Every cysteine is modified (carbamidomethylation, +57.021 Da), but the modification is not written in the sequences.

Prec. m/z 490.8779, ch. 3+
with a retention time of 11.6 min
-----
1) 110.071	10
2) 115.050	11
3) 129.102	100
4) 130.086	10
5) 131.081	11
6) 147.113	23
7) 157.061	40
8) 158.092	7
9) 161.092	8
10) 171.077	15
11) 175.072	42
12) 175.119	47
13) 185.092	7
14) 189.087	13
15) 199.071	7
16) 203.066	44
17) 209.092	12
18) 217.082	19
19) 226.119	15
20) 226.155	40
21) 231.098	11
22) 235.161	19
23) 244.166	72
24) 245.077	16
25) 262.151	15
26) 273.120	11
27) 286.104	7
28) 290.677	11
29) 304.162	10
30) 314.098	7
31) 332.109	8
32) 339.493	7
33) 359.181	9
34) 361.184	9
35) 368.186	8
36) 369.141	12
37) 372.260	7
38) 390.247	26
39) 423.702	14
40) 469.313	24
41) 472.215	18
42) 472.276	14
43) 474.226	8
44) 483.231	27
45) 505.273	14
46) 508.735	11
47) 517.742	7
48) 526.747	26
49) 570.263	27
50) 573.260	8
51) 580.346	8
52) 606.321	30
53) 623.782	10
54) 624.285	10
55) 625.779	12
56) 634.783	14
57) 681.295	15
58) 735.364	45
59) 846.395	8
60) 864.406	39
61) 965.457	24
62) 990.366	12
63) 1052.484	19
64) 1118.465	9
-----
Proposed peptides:
* SDESSTEETDKSR (secure, 99%)
Precursor error: +0.1 ppm
Intensity explained: 51%
Taxon: Homo sapiens
Neutral mass: 1469.612 Da
Order taken from the database: S1-D2
Annotated peaks: 158.092 y1-NH3, 161.092 internal-ST-CO, 171.077 internal-ST-H2O, 175.072 a2, 175.119 y1, 189.087 internal-ST, 199.071 internal-ES-H2O, 203.066 b2, 217.082 internal-ES, 231.098 internal-TE, 245.077 internal-DE, 262.151 y2, 314.098 b3-H2O, 332.109 b3, 359.181 y6-H2O^2, 368.186 y6^2, 390.247 y3, 423.702 y7-H2O^2, 474.226 y8-H2O^2, 483.231 y8^2, 505.273 y4, 517.742 y9-H2O^2, 526.747 y9^2, 570.263 y10^2, 606.321 y5, 625.779 y11-H2O^2, 634.783 y11^2, 735.364 y6, 846.395 y7-H2O, 864.406 y7, 965.457 y8, 1052.484 y9

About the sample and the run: The biological source of the sample is Homo sapiens. The sample: clinical group: histologically normal; time: adult; material: natural killer cells; extract: SDS-PAGE gel protein fractionation; method: gel fractionation, LTQ Orbitrap Elite; fraction: 10. Proteolysis was carried out with trypsin. Precursor fragmentation: HCD.